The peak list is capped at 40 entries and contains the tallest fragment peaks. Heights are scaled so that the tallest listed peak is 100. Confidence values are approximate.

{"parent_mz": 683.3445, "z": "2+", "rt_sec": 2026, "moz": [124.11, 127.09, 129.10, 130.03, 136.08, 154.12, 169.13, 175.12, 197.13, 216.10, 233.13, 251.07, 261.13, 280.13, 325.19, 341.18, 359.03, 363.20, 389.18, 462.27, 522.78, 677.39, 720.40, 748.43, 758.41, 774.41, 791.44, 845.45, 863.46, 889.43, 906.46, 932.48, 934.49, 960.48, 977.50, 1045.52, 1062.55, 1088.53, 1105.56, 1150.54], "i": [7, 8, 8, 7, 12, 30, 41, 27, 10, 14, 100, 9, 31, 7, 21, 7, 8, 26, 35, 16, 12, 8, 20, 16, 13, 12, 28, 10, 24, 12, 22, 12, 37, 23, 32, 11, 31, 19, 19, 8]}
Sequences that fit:
  M(ox)LQADASK(carb)VSTR (0.85)
PTMs: oxidation on M1 and carbamylation on K8 | Elemental formula: C54H96N18O21S | Calculated monoisotopic mass: 1364.6718 Da | Precursor error: +1.9 ppm | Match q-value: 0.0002 | Protein match: RNA-splicing ligase RtcB homolog (PTSG_06172, F2UC58) | Taxon: Salpingoeca rosetta | Observed mass: 1364.674 Da | Order not fixed by the main ion series: M1-L2, S7-K8, S10-T11
Interpreted peaks: 175.12 is y1 +R, 363.20 is y3 +ST, 462.27 is y4 +V, 720.40 is y6 +SK(carb), 791.44 is y7 +A, 906.46 is y8 +D, 977.50 is y9 +A, 1105.56 is y10 +Q, 261.13 is b2 +M(ox)L, 389.18 is b3 +Q, 774.41 is y7-NH3, 889.43 is y8-NH3, 960.48 is y9-NH3, 1088.53 is y10-NH3, 197.13 is b2-CH4SO, 325.19 is b3-CH4SO, 233.13 is a2

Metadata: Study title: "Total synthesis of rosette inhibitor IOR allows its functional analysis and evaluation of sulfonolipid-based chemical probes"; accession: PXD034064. Proteolysis was carried out with trypsin.